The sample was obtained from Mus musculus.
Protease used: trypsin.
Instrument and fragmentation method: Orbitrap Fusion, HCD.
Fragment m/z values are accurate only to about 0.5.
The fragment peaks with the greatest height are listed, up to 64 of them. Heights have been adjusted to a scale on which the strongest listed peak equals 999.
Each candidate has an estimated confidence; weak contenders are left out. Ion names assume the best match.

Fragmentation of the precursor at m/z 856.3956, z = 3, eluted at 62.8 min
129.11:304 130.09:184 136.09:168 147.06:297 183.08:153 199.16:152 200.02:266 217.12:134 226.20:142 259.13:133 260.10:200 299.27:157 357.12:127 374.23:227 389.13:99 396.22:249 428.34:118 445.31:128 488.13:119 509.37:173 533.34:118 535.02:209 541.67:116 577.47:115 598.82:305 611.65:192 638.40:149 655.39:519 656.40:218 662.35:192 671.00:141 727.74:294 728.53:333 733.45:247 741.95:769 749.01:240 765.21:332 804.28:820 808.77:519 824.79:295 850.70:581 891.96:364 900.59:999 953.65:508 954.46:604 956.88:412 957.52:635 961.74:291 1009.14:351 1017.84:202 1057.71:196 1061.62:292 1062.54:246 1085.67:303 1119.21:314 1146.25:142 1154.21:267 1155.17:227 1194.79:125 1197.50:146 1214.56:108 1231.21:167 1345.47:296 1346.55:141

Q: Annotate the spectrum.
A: y(1) +K 147.06, y(2) +L 260.10, y(3) +N 374.23, y(4) +A 445.31, y(6) +PL 655.39, y(9) +ADI 954.46, y(10) +M 1085.67, y(18)^2+ 953.65, y(19)^2+ +E 1017.84, y(22)^3+ +GSN 765.21, b(13) 1345.47, b(14)^2+ +H 741.95, b(17)^2+ +MAD 900.59, b(18)^2+ +I 956.88, y(1)-18 129.11, y(19)-18^2+ 1009.14, b(18)^3+ or y(6)-17 638.40, prec-18^3+ 850.70, imm. Y 136.09, y(6) isotope 656.40, b(13) isotope 1346.55

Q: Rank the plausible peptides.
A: [Gln->pyro-Glu]-QYGSNEGHFNNGGHMADIPLANLK
Confidence in the match: near certain, 99%

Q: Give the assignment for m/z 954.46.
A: The peak at m/z 954.46 is the ion y(9), which here means the last 9 residues (ADIPLANLK), charge 1+.

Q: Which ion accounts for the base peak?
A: The ion b(17)^2+ accounts for m/z 900.59: the first 17 residues (QYGSNEGHFNNGGHMAD), charge 2+.

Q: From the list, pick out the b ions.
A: b13, b14, b17 and b18.

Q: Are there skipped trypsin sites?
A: The peptide contains none.